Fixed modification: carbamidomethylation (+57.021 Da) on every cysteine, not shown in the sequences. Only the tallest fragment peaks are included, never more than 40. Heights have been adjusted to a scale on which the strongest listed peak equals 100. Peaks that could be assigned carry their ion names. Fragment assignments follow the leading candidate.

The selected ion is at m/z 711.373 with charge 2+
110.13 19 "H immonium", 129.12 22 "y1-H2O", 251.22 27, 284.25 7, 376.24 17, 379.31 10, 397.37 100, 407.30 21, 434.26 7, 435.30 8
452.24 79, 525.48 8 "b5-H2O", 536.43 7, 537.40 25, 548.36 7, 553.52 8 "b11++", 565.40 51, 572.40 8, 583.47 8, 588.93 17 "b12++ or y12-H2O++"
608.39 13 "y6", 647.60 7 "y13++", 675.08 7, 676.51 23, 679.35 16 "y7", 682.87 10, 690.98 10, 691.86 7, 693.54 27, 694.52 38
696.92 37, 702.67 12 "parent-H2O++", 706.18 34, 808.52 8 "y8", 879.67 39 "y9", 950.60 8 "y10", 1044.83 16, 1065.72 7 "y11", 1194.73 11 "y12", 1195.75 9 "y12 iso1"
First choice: KVEDAAEAPHGAVK
Confidence: high
Cleavages seen: 9 of 13
Source protein: Uncharacterized protein (TGME49_258090, S8GBZ2)
Organism: Toxoplasma gondii
Observed mass: 1420.731 Da
Order taken from the database: P9-G11, A12-K14

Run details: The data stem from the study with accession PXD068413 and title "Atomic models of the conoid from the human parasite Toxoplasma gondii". Derived from Toxoplasma gondii. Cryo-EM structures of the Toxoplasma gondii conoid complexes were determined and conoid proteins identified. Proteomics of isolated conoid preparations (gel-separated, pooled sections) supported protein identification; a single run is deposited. Proteins were subjected to digestion with trypsin. Measured on Orbitrap Eclipse. Expect fragment mass errors of up to 0.5 m/z.